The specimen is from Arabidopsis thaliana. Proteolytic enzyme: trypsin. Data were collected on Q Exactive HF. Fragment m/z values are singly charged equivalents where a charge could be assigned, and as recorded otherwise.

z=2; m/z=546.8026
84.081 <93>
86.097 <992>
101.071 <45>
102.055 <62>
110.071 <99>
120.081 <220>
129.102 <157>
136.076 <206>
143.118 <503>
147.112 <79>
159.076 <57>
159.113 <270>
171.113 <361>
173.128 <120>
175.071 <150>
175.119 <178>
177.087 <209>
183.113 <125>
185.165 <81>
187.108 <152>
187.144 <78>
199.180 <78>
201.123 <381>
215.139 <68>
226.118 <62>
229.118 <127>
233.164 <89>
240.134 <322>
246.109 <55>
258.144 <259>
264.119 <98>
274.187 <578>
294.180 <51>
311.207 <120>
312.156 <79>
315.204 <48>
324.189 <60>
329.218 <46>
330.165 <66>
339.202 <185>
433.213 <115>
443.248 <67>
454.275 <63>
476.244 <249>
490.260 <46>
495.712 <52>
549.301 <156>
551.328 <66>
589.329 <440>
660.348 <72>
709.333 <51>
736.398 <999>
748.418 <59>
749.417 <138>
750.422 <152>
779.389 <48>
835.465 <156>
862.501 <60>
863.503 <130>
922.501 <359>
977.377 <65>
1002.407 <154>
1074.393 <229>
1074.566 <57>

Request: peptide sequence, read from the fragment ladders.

A precursor at m/z 546.8026 with charge 2+ means a neutral mass of 1091.591 Da.

y series, C-terminal end first, starting from the mass of water plus a proton (19.018):
y1 175.119: +156.101 = R
y2 274.187: +99.068 = V
y4 476.244: +202.057 = maybe D + S; order not shown
y5 589.329: +113.085 = L/I
y6 736.398: +147.069 = F
y7 835.465: +99.067 = V
y8 922.501: +87.036 = S
The gap from the last y ion to the whole peptide (MH+) is 170.10, which corresponds to maybe A + V, or G + L/I; order not shown

Beginning at a proton (1.007), read the b ions from the N-terminus:
b2 171.113: +170.106 = maybe A + V, or G + L/I; order not shown
b3 258.144: +87.031 = S

Combined: [170.106]SVFL[202.057]VR. These steps give only the mass of each gap. Each L may be isoleucine.

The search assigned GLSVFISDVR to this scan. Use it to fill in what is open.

170.106 Da is GL, whose residues add up to 170.106.
202.057 Da is SD, whose residues add up to 202.059.
The whole peptide comes to 1091.598 Da, against 1091.591 measured.

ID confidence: 90%
What each peak is:
86.097  imm(L/I)
120.081  imm(F)
143.118  a2
159.113  internal-SV-28
171.113  b2
173.128  internal-LS-28
175.119  y1
183.113  internal-LS-18
187.108  internal-SV
201.123  internal-LS
240.134  b3-18
258.144  b3
274.187  y2
339.202  b4-18
476.244  y4
589.329  y5
736.398  y6
835.465  y7
922.501  y8